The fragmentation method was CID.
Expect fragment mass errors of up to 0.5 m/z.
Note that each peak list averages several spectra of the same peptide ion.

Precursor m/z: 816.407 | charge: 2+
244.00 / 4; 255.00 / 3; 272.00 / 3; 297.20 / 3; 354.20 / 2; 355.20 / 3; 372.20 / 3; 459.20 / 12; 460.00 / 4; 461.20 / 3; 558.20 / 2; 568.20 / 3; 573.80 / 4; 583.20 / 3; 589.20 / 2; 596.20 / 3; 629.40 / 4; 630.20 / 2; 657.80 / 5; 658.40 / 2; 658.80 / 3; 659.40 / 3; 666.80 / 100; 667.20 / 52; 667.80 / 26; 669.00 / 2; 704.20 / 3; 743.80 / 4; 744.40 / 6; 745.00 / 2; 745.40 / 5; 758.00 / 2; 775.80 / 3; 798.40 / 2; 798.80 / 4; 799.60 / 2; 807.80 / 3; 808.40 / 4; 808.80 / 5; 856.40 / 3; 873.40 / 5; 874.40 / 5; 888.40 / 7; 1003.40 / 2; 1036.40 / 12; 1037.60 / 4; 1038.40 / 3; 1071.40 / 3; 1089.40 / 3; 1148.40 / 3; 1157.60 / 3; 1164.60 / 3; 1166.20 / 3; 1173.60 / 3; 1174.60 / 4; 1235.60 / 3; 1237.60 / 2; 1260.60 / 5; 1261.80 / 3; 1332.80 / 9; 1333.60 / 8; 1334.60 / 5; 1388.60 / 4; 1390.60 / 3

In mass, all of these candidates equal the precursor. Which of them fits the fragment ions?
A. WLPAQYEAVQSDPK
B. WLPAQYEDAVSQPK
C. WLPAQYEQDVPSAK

B, that is, WLPAQYEDAVSQPK. Series b and y, matched ions: 14 for A, 19 for B and 11 for C.

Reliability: high
Fragment annotation: 666.80 = y_12^2; 459.20 = y_4; 1036.40 = y_9; 1332.80 = y_12; 888.40 = b_7; 744.40 = y_7; 1260.60 = b_11; 873.40 = y_8; 629.40 = y_6; 244.00 = y_2; 1388.60 = b_12; 1037.60 = y_9 M+1; 1235.60 = y_11; 372.20 = y_3; 1173.60 = b_10; 1164.60 = y_10; 596.20 = b_5; 355.20 = y_3-NH3; 568.20 = a_5; 856.40 = y_8-NH3; 558.20 = y_5; 1003.40 = b_8; 354.20 = y_3-H2O